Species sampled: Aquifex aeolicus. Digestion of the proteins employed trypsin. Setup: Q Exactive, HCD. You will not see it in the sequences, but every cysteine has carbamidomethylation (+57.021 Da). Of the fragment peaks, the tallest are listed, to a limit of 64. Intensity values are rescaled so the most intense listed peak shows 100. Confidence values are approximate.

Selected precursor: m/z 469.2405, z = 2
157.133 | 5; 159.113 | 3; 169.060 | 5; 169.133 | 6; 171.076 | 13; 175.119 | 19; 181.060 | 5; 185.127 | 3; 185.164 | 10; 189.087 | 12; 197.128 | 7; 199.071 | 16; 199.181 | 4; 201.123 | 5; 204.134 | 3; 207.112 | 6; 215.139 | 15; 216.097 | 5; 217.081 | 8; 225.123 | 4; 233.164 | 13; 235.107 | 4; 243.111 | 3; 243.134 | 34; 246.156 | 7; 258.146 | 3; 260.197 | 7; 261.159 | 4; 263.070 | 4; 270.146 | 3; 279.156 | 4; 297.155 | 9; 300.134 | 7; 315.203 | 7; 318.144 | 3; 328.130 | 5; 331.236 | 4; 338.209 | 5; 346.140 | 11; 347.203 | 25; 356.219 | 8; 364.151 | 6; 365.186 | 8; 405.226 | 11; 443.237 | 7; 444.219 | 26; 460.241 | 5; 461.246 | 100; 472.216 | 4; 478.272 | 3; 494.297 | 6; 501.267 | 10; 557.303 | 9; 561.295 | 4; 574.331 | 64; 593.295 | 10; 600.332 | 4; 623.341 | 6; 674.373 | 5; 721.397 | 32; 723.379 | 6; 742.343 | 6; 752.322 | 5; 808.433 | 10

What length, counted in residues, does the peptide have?
8 residues.

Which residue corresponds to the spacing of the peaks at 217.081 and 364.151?
Observed 147.070, residue mass 147.068, matched to phenylalanine (F).

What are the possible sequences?
  ESFLNTAR (99%)

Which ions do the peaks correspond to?
y1 = 175.12 | a2 = 189.09 | b2-H2O = 199.07 | int. SF-CO = 207.11 | int. NT = 216.10 | b2 = 217.08 | int. FL-CO = 233.16 | int. SF = 235.11 | y2 = 246.16 | int. FL = 261.16 | y5-NH3++ = 279.16 | b3-H2O = 346.14 | y3 = 347.20 | b3 = 364.15 | y4-H2O = 443.24 | y4-NH3 = 444.22 | y4 = 461.25 | y5-NH3 = 557.30 | y5 = 574.33 | y6 = 721.40 | y7 = 808.43

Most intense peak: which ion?
The identity of the m/z 461.246 peak is y4: the last 4 residues (NTAR), charge 1+.

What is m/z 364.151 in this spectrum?
Assignment for m/z 364.151: b3, i.e. the first 3 residues (ESF), charge 1+.

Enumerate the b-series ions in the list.
b2 and b3.

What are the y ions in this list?
y1, y2, y3, y4, y5, y6 and y7.